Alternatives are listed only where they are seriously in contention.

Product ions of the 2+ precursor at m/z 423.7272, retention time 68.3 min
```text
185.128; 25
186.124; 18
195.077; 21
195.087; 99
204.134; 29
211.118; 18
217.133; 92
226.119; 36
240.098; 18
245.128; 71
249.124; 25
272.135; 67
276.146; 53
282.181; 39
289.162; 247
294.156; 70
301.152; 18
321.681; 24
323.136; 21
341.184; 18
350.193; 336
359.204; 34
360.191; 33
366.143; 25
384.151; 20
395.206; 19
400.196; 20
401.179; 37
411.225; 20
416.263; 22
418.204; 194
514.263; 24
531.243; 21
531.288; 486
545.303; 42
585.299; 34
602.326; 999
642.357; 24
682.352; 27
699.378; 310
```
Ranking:
* FPAIENR | secure, 99%
Mods: none | Chemical formula: C38H59N11O11 | Theoretical neutral mass: 845.4396 Da | Matched intensity: 82% | Backbone bonds with an ion: 5 of 6 | Species: Chlorobaculum tepidum | Precursor neutral mass: 845.440 Da
Fragment annotation: 185.128 internal AI; 217.133 a(2); 245.128 b(2); 272.135 y(2)-17; 282.181 internal PAI; 289.162 y(2); 341.184 y(6)-18^2+; 350.193 y(6)^2+; 400.196 y(3)-18; 401.179 y(3)-17; 411.225 internal PAIE; 418.204 y(3); 514.263 y(4)-17; 531.288 y(4); 585.299 y(5)-17; 602.326 y(5); 682.352 y(6)-17; 699.378 y(6)

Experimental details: Biological source: Chlorobaculum tepidum TLS. Sample conditions: material: whole cell lysate; time: 20 hours post incubation. Digest: trypsin. Fragmentation: HCD.